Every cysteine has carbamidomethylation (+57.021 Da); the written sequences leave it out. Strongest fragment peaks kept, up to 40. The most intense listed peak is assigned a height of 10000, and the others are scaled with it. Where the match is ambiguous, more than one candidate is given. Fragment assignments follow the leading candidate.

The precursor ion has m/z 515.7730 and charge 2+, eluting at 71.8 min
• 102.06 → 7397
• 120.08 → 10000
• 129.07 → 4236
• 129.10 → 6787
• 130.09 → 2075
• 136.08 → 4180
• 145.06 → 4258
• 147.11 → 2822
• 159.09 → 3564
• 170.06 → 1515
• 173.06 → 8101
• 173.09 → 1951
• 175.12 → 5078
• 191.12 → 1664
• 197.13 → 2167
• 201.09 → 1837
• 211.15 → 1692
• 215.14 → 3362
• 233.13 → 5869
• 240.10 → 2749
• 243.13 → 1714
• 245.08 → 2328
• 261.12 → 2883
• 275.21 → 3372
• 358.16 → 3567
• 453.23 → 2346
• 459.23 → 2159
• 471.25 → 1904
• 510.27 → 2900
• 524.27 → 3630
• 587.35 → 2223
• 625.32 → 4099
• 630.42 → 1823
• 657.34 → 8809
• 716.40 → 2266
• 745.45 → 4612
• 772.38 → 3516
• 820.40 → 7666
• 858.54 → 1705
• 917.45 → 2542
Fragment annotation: [(175.12, "y1 +R"), (510.27, "y4 +TAY"), (657.34, "y5 +F"), (820.40, "y6 +Y"), (917.45, "y7 +P"), (459.23, "y7(2+)"), (211.15, "b2 +IP"), (120.08, "Imm-F"), (136.08, "Imm-Y")]
Peptide: IPYFTAYR
Match confidence: 99%
PTMs: none
Chemical formula: C51H71N11O12
Error: +3.0 ppm
Protein match: Quinone oxidoreductase (CRYZ, Q08257)
Observed mass: 1029.531 Da

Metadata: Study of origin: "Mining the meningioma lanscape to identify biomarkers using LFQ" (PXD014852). Taxon: Homo sapiens. Conditions of this sample: material: brain tumor tissue; clinical group: meningioma. Digestion enzyme: trypsin. How were the spectra acquired? On Q Exactive, using HCD.